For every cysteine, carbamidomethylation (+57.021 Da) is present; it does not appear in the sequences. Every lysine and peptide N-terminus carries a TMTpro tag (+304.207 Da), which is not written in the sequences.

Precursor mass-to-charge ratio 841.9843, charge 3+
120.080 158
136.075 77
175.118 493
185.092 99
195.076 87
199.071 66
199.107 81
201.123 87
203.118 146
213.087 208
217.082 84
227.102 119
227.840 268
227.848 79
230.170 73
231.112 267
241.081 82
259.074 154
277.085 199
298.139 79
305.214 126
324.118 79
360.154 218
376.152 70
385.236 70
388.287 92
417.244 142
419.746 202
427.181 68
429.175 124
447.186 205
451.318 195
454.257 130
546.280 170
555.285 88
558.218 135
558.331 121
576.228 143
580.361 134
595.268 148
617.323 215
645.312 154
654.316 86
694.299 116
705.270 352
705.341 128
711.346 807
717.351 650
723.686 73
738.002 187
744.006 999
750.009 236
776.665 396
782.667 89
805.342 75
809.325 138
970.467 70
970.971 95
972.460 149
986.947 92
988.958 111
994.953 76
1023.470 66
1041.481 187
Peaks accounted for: 175.118 -> y1 +R, 417.244 -> y3 +LE, 617.323 -> y5 +AE, 972.460 -> y8 +EPE, 385.236 -> b5(2+), 1041.481 -> y9-98, 558.331 -> b3-17, 419.746 -> b6-98(2+), 809.325 -> precursor-98(3+), 305.214 -> tag ion
Peptide: GRGPPS(+79.97)S(+79.97)S(+79.97)DS(+79.97)EPEAELER
Est. probability: 0.90
Could also be: n/a
Modified residues: phosphorylation on S6, phosphorylation on S7, phosphorylation on S8 and phosphorylation on S10 | Bonds covered: 5 of 17 | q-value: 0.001 | Order not shown by the fragments: G1-P5, S6-S10, E11-E13, A14-E15, L16-E17

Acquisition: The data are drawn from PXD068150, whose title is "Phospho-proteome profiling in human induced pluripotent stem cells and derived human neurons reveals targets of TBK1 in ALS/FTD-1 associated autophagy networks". The sample was taken from Homo sapiens. Cell pellets lysed in guanidine HCl, reduced, alkylated, LysC/trypsin digested, TMTpro 18-plex labelled and pooled; TiO2 phosphopeptide enrichment with flow-through kept; high-pH reversed-phase fractionation; Orbitrap LC-MS/MS with HCD MS2. Experimental condition: method: TMTpro 18-plex, Orbitrap HCD MS2. The enzyme used for digestion was trypsin. The peptide ions were fragmented by HCD.